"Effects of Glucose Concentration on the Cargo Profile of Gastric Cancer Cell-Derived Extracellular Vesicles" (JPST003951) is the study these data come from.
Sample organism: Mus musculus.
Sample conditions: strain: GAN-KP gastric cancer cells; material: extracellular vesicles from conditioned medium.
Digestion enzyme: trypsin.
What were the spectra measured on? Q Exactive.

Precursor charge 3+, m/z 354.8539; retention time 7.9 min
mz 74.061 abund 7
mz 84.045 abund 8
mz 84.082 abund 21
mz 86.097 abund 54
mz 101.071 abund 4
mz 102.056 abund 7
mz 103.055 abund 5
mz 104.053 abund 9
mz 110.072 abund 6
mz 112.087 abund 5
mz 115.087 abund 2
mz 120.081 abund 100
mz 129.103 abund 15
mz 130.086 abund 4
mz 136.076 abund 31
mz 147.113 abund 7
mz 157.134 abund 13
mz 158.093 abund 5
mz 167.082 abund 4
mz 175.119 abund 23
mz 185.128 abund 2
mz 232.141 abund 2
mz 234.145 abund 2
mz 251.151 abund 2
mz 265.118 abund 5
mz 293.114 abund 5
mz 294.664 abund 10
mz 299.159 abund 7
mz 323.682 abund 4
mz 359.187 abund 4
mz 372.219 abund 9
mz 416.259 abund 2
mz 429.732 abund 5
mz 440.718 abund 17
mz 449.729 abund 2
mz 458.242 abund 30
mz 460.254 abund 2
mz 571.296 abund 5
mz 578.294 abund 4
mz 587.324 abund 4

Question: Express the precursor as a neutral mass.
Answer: 1061.540 Da, i.e. (m/z − 1.00728) × 3.

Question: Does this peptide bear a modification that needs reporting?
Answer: Modifications to report: none.

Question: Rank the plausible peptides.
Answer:
- FGDRGNQLR, 99%

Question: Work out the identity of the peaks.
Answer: imm. Q-NH3 at 84.045 | imm. L/I at 86.097 | imm. Q at 101.071 | imm. R-NH3 at 112.087 | imm. F at 120.081 | y1-NH3 at 158.093 | y1 at 175.119 | y6^2 at 372.219 | y3 at 416.259 | y7^2 at 429.732 | y8-NH3^2 at 449.729 | y8^2 at 458.242 | y5 at 587.324

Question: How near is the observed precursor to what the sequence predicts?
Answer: The m/z should be 354.8528 in theory, so the error is +3.0 ppm.

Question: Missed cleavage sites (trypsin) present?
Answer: The sequence shows 1: after R4.

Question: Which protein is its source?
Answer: Inositol 1,4,5-trisphosphate-gated calcium channel ITPR3 (Itpr3, P70227), residues 1679 to 1687.

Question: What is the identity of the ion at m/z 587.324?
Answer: That peak, m/z 587.324, is y5: the last 5 residues (GNQLR), charge 1+.